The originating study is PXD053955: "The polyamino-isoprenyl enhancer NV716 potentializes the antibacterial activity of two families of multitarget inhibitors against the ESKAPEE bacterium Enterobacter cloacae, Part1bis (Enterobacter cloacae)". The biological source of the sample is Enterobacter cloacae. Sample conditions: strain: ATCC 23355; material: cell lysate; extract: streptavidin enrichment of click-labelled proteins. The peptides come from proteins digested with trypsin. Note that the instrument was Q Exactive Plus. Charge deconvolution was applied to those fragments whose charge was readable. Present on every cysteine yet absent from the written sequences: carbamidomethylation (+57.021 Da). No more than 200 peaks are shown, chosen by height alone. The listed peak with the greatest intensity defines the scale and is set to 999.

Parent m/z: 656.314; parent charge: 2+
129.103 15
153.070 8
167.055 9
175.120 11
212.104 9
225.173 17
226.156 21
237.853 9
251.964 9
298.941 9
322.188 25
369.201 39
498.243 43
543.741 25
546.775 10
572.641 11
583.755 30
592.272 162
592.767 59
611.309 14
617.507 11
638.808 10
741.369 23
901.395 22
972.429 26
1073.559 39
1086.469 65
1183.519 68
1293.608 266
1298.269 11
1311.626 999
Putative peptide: KPNACKDEHGR
Estimated probability: 99%
PTMs: only the fixed ones; Cleavages seen: 8 of 10; Protein: Inosine-5'-monophosphate dehydrogenase (guaB, A0A330EP11); Protein's organism: Enterobacter cloacae; Order taken from the database: K6-D7, H9-G10
Peak identities:
175.12,y1
226.16,b2
322.19,b3-H2O
369.20,y3
498.24,y4
543.74,y9^2+
583.76,y10-NH3^2+
592.27,y10^2+
741.37,y6
901.40,y7
972.43,y8
1086.47,y9
1183.52,y10
1311.63,parent